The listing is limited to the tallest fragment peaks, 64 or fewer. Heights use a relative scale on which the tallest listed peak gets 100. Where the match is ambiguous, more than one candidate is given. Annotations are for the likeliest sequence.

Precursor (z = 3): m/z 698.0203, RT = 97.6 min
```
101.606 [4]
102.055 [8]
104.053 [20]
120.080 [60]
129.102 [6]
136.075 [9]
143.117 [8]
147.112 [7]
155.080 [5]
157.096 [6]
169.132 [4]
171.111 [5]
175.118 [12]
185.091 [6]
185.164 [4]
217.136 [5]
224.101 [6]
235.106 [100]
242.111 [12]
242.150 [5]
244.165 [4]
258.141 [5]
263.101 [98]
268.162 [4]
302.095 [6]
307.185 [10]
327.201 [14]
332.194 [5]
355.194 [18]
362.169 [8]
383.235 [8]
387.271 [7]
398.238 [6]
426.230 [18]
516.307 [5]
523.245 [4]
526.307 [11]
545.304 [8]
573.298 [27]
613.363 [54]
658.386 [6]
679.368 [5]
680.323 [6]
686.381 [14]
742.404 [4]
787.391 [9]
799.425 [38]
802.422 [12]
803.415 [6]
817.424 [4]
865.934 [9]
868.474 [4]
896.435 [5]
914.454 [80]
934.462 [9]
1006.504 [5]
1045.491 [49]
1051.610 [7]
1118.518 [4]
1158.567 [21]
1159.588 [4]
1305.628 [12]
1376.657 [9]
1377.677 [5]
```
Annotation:
175.118: y1
387.271: y3
516.307: y4
613.363: y5
307.185: y5^2+
742.404: y6
799.425: y7
914.454: y8
1045.491: y9
523.245: y9^2+
1158.567: y10
1305.628: y11
865.934: y16^2+
263.101: b2
362.169: b3
787.391: b8
934.462: b9
896.435: y8-H2O
680.323: y12-NH3^2+
235.106: a2
143.117: internal GL-CO
157.096: internal PS-CO
171.111: internal GL
185.091: internal PS
224.101: internal PSG-H2O
242.111: internal PSG
242.150: internal GLA
258.141: internal SGL
302.095: internal N[Deamidated]GE
332.194: internal LAF
355.194: internal PSGL
426.230: internal PSGLA
573.298: internal PSGLAF
102.055: imm(E)
104.053: imm(M)
120.080: imm(F)
ID: DFVPSGLAFLMN[Deamidated]GEPEIVR
How sure: 99%
Modifications: deamidation on N12
Backbone bonds with an ion: 12 of 18
Protein's organism: Marchantia polymorpha
Measured neutral mass: 2091.039 Da

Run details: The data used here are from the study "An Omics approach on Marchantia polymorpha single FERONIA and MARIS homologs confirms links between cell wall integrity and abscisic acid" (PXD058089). Species of origin: Marchantia polymorpha. Experimental condition: run type: fraction series; material: thallus with rhizoids; pooled conditions: Tak-1, Tak-2, Mpfer-1, Mpmri-1; extract: strong cation exchange fractionation; fraction: SCX fraction 7. Cleaved with trypsin. These are HCD spectra acquired on Q Exactive Plus.